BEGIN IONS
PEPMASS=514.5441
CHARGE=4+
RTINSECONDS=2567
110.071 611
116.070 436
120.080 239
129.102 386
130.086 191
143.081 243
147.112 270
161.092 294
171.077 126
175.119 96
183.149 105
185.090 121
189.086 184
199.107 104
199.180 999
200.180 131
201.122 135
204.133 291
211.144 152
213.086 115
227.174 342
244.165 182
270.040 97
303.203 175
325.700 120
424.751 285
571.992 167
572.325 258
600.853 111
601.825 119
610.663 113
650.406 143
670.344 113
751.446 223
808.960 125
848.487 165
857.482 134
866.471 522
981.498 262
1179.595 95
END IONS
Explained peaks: immonium H at 110.071; y(1)-H2O at 129.102; y(1)-NH3 at 130.086; y(1) at 147.112; internal-PL-CO at 183.149; internal-DP-CO at 185.090; internal-PT at 199.107; a(2) at 199.180; y(2) at 204.133; internal-PL at 211.144; internal-DP at 213.086; b(2) at 227.174; y(3) at 303.203; y(6)²⁺ at 325.700; y(8)²⁺ at 424.751; y(16)³⁺ at 571.992; y(16)³⁺ M+1 at 572.325; y(6) at 650.406; b(7) at 751.446; y(15)²⁺ at 808.960; y(8) at 848.487; y(16)²⁺ at 857.482
Possible peptides:
1. IIDPVGRILDDPTHPLVGK 99%
Monoisotopic mass: 2054.1524 Da
Intensity explained: 61%
Backbone bonds with an ion: 9 of 18
Observed mass: 2054.147 Da
Order not fixed by the main ion series: V5-R7, I8-D11, P12-T13, H14-L16

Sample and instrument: The digest was prepared with trypsin. Note that the data were acquired on Orbitrap Exploris 480 with HCD fragmentation.